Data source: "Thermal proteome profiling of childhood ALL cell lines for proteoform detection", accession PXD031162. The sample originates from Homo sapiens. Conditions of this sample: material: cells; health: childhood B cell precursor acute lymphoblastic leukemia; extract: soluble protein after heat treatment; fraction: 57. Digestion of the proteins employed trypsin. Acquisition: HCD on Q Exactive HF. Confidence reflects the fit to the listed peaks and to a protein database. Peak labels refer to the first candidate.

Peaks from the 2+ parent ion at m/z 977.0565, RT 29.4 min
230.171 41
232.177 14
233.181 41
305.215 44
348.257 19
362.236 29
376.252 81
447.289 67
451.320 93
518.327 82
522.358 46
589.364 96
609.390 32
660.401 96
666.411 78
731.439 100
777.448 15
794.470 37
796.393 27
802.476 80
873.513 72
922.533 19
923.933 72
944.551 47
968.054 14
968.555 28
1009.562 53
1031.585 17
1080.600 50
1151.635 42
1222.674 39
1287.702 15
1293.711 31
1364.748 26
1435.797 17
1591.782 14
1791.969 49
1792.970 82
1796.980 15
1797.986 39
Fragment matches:
451.320,y1+
522.358,y2+
609.390,y3+
666.411,y4+
794.470,y5+
922.533,y6+
1009.562,y7+
1080.600,y8+
1151.635,y9+
1222.674,y10+
1293.711,y11+
1364.748,y12+
1435.797,y13+
376.252,b1+
447.289,b2+
518.327,b3+
589.364,b4+
660.401,b5+
731.439,b6+
802.476,b7+
873.513,b8+
944.551,b9+
1031.585,b10+
1287.702,b12+
777.448,y5-NH3+
348.257,a1+
968.054,prec-H2O++
305.215,intact tag
968.555,prec-H2O++ 13C
Likeliest peptide: [TMTpro]-AAAAAAAAASQQGSAK[TMTpro]
Estimated confidence: near certain
Also possible: none found
Modifications: a TMTpro tag on the N-terminus and a TMTpro tag on K16
Precursor mass error: +2.5 ppm
Share of listed intensity explained: 77%
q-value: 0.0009
Cleavage: one end was not made by the enzyme
Stretches of unproven order: none